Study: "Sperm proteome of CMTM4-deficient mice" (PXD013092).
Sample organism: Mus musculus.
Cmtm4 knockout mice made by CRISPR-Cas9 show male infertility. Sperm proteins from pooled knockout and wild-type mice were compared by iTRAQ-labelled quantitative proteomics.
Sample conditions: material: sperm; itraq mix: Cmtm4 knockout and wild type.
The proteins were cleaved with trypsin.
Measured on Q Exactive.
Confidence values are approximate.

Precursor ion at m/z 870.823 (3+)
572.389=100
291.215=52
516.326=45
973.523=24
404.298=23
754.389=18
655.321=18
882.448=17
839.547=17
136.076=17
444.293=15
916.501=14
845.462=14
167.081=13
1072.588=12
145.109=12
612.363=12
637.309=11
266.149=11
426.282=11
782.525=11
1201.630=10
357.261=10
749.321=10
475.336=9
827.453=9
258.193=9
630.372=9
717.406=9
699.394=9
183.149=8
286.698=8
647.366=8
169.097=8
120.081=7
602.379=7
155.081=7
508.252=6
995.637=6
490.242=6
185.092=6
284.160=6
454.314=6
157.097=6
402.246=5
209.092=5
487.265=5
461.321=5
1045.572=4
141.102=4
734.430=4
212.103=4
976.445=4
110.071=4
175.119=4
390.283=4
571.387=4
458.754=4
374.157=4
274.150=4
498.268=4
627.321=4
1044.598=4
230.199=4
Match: (+144.10)-IVSWSQAGVEPSVMGVGPIPAIK(+144.10) 99%
PTMs: an iTRAQ 4-plex tag on the N-terminus and an iTRAQ 4-plex tag on K23 | Monoisotopic mass: 2609.4495 Da | Backbone bonds with an ion: 17 of 22 | Observed mass: 2609.447 Da | Order not shown by the fragments: P11-M14, G15-V16, P18-I19
Peaks accounted for: PA-CO internal (141.102), intact tag (145.109), GP internal (155.081), GV internal (157.097), PS-H2O internal (167.081), PA internal (169.097), PS internal (185.092), a1 (230.199), b1 (258.193), PSV-H2O internal (266.149), PSV internal (284.160), y4++ (286.698), y1 (291.215), b2 (357.261), y2 (404.298), b3-H2O (426.282), b3 (444.293), y3 (475.336), y4 (572.389), a4 (602.379), b4-H2O (612.363), b4 (630.372), b5-H2O (699.394), b5 (717.406), y6 (782.525), b6-H2O (827.453), y7 (839.547), b6 (845.462), b7 (916.501), b8 (973.523), y9 (995.637), a9 (1044.598), b9 (1072.588), b10 (1201.630)